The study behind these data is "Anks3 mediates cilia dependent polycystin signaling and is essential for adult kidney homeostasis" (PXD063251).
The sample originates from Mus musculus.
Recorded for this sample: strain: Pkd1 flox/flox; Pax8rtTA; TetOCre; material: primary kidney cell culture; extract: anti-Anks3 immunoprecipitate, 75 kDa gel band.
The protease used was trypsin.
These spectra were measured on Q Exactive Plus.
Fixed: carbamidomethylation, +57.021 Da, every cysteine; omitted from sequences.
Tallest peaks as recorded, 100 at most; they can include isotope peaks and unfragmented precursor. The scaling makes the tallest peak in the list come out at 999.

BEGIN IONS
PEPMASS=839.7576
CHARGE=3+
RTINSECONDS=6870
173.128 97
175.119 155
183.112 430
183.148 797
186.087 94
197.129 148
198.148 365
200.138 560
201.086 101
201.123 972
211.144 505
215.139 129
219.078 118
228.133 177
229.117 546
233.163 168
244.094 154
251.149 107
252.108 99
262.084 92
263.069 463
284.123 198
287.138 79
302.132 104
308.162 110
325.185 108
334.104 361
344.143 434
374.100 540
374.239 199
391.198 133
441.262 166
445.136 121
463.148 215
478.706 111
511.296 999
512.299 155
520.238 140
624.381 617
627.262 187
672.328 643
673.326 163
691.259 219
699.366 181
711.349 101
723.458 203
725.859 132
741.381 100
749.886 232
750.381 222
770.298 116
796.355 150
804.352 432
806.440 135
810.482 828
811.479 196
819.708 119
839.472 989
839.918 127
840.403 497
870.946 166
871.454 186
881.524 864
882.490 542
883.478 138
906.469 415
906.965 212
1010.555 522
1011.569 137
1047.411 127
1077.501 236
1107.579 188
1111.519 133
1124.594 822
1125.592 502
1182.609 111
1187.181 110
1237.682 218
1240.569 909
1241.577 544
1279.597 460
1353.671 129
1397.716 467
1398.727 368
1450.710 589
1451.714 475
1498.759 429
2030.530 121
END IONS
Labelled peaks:
374.24 → y3 +NLK
511.30 → y4 +H
624.38 → y5 +L
723.46 → y6 +V
810.48 → y7 +S
881.52 → y8 +A
441.26 → y8²⁺
1010.56 → y9 +E
1124.59 → y10 +N
1237.68 → y11 +L
1397.72 → y12 +C
699.37 → y12²⁺
1498.76 → y13 +T
749.89 → y13²⁺
806.44 → y14²⁺ +L
870.95 → y15²⁺ +E
906.47 → y16²⁺ +A
1107.58 → y10-NH3
741.38 → y13-NH3²⁺
334.10 → int DM[+15.9949]A
344.14 → int VED
463.15 → int EDM[+15.9949]A
512.30 → y4 isotope
811.48 → y7 isotope
871.45 → y15²⁺ isotope
906.97 → y16²⁺ isotope
1125.59 → y10 isotope
1398.73 → y12 isotope
Proposed sequence: SKVEDM[+15.9949]AELTCLNEASVLHNLK
Reliability: 0.90
Modified residues: oxidation on M6; Elemental formula: C105H177N29O38S2; Matched intensity: 38%; Bonds covered: 14 of 21; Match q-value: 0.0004; Neutral mass: 2516.251 Da; Residues the ladder does not order: S1-M6, N20-K22